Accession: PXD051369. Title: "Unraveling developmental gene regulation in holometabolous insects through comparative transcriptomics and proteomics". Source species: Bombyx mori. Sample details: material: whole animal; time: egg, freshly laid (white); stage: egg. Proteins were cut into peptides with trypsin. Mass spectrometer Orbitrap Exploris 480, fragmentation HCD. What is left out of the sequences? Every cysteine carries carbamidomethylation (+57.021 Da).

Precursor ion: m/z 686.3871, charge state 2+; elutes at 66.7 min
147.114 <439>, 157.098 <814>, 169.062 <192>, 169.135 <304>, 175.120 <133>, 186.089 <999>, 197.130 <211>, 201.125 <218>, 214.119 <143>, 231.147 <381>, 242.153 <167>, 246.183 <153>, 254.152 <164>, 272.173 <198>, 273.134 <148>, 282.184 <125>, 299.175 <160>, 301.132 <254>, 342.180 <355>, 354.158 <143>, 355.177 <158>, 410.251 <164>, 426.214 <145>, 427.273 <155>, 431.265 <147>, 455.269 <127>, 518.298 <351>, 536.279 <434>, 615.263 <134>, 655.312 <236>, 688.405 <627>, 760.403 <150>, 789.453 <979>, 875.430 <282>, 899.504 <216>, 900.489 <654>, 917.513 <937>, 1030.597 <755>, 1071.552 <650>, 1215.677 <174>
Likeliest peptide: GVGQIQTGLSNAVK
Confidence: 0.99
Share of listed intensity explained: 65% | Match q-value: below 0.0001 | Source protein: Trifunctional enzyme subunit alpha, mitochondrial (692820, Q2F686) | Observed mass: 1370.760 Da | Stretches of unproven order: G1-V2, G8-L9, N11-A12
Fragment annotation: y1 147.114; y2 246.183; y4 431.265; y5 518.298; y7 688.405; y8 789.453; y9 917.513; y10 1030.597; y12 1215.677; b2 157.098; b3 214.119; b4 342.180; b5 455.269; y9-H2O 899.504; y9-NH3 900.489; a5 427.273; int(GQ) 186.089; int(LS) 201.125; int(QI) 242.153; int(GQI) 299.175